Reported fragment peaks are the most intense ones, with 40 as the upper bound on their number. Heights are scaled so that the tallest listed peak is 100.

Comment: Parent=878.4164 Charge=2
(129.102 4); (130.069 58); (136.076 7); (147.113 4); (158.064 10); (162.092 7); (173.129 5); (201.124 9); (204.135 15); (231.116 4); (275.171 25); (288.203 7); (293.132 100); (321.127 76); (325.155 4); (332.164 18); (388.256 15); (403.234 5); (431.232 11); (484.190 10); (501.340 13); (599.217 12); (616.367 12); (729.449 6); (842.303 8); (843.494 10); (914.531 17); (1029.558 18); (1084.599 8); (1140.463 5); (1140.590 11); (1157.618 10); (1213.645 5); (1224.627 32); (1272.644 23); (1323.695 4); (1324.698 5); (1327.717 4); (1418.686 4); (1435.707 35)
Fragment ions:
147.11 → y1
204.14 → y2
275.17 → y3
388.26 → y4
501.34 → y5
616.37 → y6
729.45 → y7
843.49 → y8
914.53 → y9
1029.56 → y10
1157.62 → y11
1272.64 → y12
1435.71 → y13
158.06 → b1
321.13 → b2
484.19 → b3
599.22 → b4
842.30 → b6
1140.46 → b9
129.10 → y1-H2O
1140.59 → y11-NH3
1418.69 → y13-NH3
130.07 → a1
293.13 → a2
136.08 → immonium Y
Likeliest peptide: (+26)-MYYDQDANLDLLAGK, 0.80
Measured neutral mass: 1754.818 Da

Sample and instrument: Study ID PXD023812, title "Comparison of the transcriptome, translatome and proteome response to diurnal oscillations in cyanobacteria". Species of origin: Synechocystis sp. PCC 6803 substr. GT-I. Recorded for this sample: strain: PCC 6803 substrain GT-I; material: cells; medium: BG-11; setting: turbidostat photobioreactor, artificial day-night light regime, 7% CO2. The digestion used trypsin. How were the spectra acquired? On Q Exactive HF, using HCD.